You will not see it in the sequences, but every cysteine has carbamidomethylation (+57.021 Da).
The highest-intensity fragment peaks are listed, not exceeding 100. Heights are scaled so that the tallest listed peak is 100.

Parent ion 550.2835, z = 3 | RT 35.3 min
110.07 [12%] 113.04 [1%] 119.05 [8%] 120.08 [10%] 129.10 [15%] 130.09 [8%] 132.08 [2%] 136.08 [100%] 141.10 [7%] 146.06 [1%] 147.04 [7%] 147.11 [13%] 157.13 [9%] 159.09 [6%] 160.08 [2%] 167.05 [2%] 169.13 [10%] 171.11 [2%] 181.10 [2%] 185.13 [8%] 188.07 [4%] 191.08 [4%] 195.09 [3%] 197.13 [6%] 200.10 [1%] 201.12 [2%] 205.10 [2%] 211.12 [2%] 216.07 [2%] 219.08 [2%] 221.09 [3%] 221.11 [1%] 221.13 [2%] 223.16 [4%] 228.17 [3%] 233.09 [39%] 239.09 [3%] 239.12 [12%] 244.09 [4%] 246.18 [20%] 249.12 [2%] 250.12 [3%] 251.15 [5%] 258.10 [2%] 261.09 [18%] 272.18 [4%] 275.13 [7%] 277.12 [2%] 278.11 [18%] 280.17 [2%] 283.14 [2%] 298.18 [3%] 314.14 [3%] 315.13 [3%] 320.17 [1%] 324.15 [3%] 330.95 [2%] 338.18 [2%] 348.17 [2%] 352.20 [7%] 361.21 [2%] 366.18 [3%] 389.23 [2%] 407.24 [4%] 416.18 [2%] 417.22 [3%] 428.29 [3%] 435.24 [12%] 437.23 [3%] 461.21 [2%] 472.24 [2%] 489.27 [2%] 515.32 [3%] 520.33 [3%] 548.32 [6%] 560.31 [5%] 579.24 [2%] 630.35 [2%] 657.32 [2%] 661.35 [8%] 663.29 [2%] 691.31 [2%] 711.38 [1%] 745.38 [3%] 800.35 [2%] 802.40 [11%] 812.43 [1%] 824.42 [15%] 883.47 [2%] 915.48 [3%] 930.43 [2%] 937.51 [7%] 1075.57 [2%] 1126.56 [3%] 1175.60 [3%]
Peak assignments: 147.11 -> y1 +K, 246.18 -> y2 +V, 361.21 -> y3 +D, 489.27 -> y4 +Q, 560.31 -> y5 +A, 661.35 -> y6 +T, 824.42 -> y7 +Y, 937.51 -> y8 +I, 1175.60 -> y10 +TH, 278.11 -> b2 +YN, 129.10 -> y1-18, 130.09 -> y1-17, 228.17 -> y2-18, 472.24 -> y4-17, 261.09 -> b2-17, 250.12 -> a2, 169.13 -> int PV-28, 197.13 -> int PV, 200.10 -> int AQ, 201.12 -> int VT, 211.12 -> int TH-28, 221.11 -> int TH-18, 223.16 -> int HI-28, 239.12 -> int TH, 244.09 -> int QD, 251.15 -> int HI, 280.17 -> int PVT-18, 298.18 -> int PVT, 315.13 -> int AQD, 338.18 -> int VTH, 352.20 -> int THI, 416.18 -> int TAQD, 435.24 -> int PVTH, 548.32 -> int PVTHI, 110.07 -> imm H, 136.08 -> imm Y
Call: YNPVTHIYTAQDVK
Probability: 99%
Chemical formula: C75H113N19O23
Backbone bonds with an ion: 10 of 13
Neutral mass: 1647.829 Da
Order not fixed by the main ion series: Y1-N2, P3-V4, T5-H6

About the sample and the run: Sample source (organism): Homo sapiens. Ions fragmented via HCD.